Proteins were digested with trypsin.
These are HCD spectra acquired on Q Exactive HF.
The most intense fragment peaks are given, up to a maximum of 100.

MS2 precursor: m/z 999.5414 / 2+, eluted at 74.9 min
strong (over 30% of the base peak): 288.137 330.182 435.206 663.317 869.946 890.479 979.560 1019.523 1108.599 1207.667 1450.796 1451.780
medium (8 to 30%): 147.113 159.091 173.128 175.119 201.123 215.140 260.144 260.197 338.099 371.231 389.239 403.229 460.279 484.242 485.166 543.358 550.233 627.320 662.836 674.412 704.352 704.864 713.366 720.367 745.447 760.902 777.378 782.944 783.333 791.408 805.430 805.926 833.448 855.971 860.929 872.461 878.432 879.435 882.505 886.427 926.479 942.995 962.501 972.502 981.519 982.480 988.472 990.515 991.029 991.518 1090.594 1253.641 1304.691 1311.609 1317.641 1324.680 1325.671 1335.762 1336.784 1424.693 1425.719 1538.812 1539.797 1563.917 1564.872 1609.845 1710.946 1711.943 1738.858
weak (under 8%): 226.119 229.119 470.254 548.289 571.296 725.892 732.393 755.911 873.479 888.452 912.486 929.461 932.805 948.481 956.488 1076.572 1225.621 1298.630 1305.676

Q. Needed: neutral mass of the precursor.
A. 1997.068 Da, from (m/z − 1.00728) × 2.

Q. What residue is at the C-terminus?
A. K (lysine).

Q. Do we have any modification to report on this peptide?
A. Yes. To report: propionamide on C2.

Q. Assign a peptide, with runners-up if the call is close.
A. LC[Propionamide]FLDKVEPHATIAEIK, 99%

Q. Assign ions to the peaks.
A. y1 at 147.113, internal LD-CO at 201.123, internal TI at 215.140, internal LD at 229.119, a2 at 260.144, y2 at 260.197, b2 at 288.137, y3-H2O at 371.231, y3 at 389.239, b3 at 435.206, y4 at 460.279, b4 at 548.289, internal C[Propionamide]FLD at 550.233, b10^2 at 627.320, b11^2 at 662.836, b5 at 663.317, y6 at 674.412, b12-H2O^2 at 704.352, b12^2 at 713.366, y13^2 at 725.892, y7 at 745.447, b13-H2O^2 at 760.902, b6 at 791.408, b14^2 at 805.430, b14^2+i at 805.926, y15^2 at 855.971, b15-H2O^2 at 860.929, b15^2 at 869.946, b7-H2O at 872.461, y8 at 882.505, b7 at 890.479, b16^2 at 926.479, y16^2 at 942.995, y9 at 979.560, prec-NH3^2 at 991.029, b8 at 1019.523, y10-H2O at 1090.594, y10 at 1108.599, y11 at 1207.667, b10 at 1253.641, b11 at 1324.680, y12 at 1335.762, b12 at 1425.719, y13 at 1450.796, b13 at 1538.812, b14 at 1609.845, y15 at 1710.946, y15+i at 1711.943, b15 at 1738.858